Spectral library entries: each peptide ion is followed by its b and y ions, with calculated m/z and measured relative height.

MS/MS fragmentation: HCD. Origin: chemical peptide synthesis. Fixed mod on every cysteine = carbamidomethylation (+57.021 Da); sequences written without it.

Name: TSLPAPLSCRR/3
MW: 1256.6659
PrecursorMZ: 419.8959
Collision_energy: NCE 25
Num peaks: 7
175.119 10 y1
189.087 60 b2
394.713 60 y6++
430.232 40 y7++
478.758 999 y8++
535.300 200 y9++
578.816 90 y10++

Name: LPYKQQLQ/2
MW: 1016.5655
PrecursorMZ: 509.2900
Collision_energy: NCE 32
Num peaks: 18
147.076 539 y1
211.144 110 b2
260.160 140 y2
315.684 10 b5++
374.207 20 b3
379.713 100 b6++
388.219 40 y3
404.222 10 y6++
436.255 20 b7++
452.748 999 y7++
502.302 30 b4
516.278 40 y4
630.361 70 b5
644.373 260 y5
758.420 390 b6
807.436 370 y6
871.504 100 b7
904.489 260 y7

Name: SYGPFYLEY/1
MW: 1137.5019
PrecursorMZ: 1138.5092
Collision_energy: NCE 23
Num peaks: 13
308.124 10 b3
311.124 40 y2
405.177 20 b4
424.208 20 y3
552.245 250 b5
587.271 160 y4
715.309 919 b6
734.340 10 y5
828.393 999 b7
831.392 500 y6
888.414 909 y7
957.435 959 b8
1051.477 30 y8

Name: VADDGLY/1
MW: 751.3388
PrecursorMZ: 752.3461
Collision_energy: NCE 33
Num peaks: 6
171.113 340 b2
182.081 430 y1
286.140 629 b3
295.165 280 y2
401.167 260 b4
458.188 999 b5

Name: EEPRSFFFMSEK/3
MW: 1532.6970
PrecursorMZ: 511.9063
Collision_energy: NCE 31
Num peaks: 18
147.113 290 y1
247.618 60 y4++
259.092 80 b2
276.155 100 y2
321.152 70 y5++
363.187 480 y3
394.686 30 y6++
494.228 749 y4
589.787 30 y9++
599.278 20 b5
638.313 999 y10++
641.296 669 y5
702.834 20 y11++
746.347 50 b6
788.365 230 y6
893.415 40 b7
935.433 20 y7
1022.465 80 y8